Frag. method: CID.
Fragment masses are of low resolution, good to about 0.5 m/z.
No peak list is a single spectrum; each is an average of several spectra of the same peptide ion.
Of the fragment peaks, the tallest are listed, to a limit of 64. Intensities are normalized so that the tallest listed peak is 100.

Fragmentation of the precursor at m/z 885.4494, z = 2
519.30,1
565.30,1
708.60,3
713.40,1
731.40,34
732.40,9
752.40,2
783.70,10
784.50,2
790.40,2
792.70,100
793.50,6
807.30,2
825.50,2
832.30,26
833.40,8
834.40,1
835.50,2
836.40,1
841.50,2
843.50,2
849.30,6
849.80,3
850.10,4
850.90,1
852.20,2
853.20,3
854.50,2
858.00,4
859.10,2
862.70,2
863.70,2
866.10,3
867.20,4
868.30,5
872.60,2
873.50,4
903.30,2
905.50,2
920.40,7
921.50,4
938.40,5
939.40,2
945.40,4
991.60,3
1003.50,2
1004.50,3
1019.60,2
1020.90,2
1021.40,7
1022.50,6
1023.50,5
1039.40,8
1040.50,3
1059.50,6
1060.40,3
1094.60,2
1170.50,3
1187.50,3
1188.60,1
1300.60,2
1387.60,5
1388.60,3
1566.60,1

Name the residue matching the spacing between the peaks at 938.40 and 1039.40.
The residue matching the gap of 101.00 is threonine (T), residue mass 101.05.

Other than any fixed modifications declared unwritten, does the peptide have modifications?
None.

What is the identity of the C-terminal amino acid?
Lysine, i.e. K.

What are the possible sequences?
SVPVSLQNLTPDEDAGK, 0.99

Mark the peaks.
y7 731.40, y7 iso1 732.40, y15-H2O 2+ or y15-NH3 2+ 783.70, y15 2+ 792.70, y8 832.30, y8 iso1 833.40, b9-H2O 920.40, b9 938.40, b9 iso1 939.40, y9 945.40, b10-H2O 1021.40, b10 1039.40, b10 iso1 1040.50, y10 1059.50, y10 iso1 1060.40, y11-NH3 1170.50, y11 1187.50, y11 iso1 1188.60, y13 1387.60, y13 iso1 1388.60

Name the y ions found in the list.
y7, y8, y9, y10, y11, y13 and y15.

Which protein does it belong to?
Solute carrier family 22 member 2 (Slc22a2, Q9R0W2), residues 313 to 329.